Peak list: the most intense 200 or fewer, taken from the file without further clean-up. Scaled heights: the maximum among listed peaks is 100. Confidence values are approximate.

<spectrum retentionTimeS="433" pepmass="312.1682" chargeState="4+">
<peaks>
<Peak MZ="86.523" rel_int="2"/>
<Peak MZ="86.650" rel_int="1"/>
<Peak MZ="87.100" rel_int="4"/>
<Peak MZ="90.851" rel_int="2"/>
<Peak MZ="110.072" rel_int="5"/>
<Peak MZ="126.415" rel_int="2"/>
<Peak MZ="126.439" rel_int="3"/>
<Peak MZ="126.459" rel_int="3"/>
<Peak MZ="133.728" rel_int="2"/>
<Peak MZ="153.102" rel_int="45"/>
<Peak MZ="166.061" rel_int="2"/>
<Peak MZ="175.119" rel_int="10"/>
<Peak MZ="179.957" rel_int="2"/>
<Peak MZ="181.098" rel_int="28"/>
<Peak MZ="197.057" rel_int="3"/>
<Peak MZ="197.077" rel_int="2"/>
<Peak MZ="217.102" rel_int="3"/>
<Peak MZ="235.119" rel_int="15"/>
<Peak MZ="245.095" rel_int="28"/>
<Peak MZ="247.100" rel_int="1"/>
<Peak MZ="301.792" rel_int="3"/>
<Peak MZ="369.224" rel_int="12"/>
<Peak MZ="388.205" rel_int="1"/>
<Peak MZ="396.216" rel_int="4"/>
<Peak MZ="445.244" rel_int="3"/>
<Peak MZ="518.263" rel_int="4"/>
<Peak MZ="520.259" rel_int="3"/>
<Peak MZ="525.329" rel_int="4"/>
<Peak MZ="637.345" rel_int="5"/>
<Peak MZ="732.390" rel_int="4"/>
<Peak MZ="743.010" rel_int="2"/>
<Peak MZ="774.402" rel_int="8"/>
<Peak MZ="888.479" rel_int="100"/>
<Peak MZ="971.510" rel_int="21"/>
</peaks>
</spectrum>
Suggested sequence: LPM[Oxidation]PHERPPR, secure, 99%
PTMs: oxidation on M3
Precursor error: -0.9 ppm
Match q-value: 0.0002
Species: Sordaria macrospora
Precursor neutral mass: 1244.644 Da
Identified fragments: immonium H at 110.072 | y1 at 175.119 | internal-PM[Oxidation]-CO at 217.102 | internal-PH at 235.119 | internal-PM[Oxidation] at 245.095 | y3 at 369.224 | y6 2+ at 396.216 | y8 2+ at 518.263 | internal-PHER at 520.259 | y4 at 525.329 | y5-NH3 at 637.345 | y6-NH3 at 774.402 | y7 at 888.479 | y8-CH4SO at 971.510

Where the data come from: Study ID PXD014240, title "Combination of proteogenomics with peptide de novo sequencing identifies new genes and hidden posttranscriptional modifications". The biological source of the sample is Sordaria macrospora. Enzyme: trypsin.